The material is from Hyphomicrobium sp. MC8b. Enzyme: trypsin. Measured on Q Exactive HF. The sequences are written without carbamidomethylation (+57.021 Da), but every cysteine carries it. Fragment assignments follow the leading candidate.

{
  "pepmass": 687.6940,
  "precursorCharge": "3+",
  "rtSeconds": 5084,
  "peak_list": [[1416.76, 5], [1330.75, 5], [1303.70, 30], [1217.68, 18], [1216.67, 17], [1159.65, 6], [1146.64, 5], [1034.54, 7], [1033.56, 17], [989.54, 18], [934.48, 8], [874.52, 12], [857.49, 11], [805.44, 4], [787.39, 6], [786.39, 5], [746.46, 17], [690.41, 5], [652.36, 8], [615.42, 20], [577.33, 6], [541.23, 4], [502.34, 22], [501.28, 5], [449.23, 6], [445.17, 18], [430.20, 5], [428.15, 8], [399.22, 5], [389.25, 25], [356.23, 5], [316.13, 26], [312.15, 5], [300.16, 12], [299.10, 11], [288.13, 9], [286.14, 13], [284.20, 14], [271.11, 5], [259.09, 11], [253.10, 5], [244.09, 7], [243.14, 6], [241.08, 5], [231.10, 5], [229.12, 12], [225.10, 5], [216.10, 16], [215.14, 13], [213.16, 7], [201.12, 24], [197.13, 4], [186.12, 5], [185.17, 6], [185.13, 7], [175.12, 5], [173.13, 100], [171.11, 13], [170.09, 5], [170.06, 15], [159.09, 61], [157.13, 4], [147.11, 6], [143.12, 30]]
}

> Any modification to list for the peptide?
No, none to report.

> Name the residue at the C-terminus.
K, lysine.

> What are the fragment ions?
int GL-CO at 143.12 | y1 at 147.11 | imm. W at 159.09 | int GL at 171.11 | a2 at 173.13 | int GK at 186.12 | b2 at 201.12 | int LD at 229.12 | int EE-CO at 231.10 | int EE-H2O at 241.08 | int GGK at 243.14 | int DQ at 244.09 | int EE at 259.09 | int LLG at 284.20 | int GLD at 286.14 | int WE-CO at 288.13 | int WE at 316.13 | int LGGK at 356.23 | y4 at 389.25 | int WEE at 445.17 | y5 at 502.34 | y6 at 615.42 | y13²⁺ at 652.36 | y7 at 746.46 | y8-NH3 at 857.49 | y8 at 874.52 | y9 at 989.54 | y11 at 1159.65 | y12 at 1216.67 | y12+i at 1217.68 | y13 at 1303.70

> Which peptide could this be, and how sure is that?
TVWEEISGGLDQMLLGGKK [near certain]

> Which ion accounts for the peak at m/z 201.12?
For m/z 201.12, the assignment is b2: the first 2 residues (TV), charge 1+.